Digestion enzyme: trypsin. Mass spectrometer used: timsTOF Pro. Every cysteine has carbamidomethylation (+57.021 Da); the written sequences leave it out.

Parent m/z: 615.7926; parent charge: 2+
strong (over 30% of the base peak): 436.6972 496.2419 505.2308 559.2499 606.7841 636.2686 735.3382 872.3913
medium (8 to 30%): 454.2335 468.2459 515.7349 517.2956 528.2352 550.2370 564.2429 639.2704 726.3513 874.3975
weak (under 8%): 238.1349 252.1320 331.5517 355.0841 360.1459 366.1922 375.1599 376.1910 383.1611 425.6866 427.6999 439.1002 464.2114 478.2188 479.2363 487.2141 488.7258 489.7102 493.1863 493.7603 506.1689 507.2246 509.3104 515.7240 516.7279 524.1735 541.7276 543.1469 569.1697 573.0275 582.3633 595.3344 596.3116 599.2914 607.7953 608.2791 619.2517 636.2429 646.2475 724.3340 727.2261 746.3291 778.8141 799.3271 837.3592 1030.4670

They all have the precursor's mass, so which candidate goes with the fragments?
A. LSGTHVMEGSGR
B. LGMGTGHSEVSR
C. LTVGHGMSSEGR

Option A.

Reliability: 0.99
Fragment assignments: y4 376.1910, y5 +E 505.2308, y6 +M 636.2686, y7 +V 735.3382, y8 +H 872.3913, y8²⁺ 436.6972, y10 +GT 1030.4670, y10²⁺ 515.7349, y11²⁺ +S 559.2499, b5 496.2419, b7 +VM 726.3513, y5-H2O 487.2141, y8-H2O²⁺ 427.6999, y9-H2O²⁺ 478.2188, y10-NH3²⁺ 507.2246, prec-H2O²⁺ 606.7841, internal SGTH 383.1611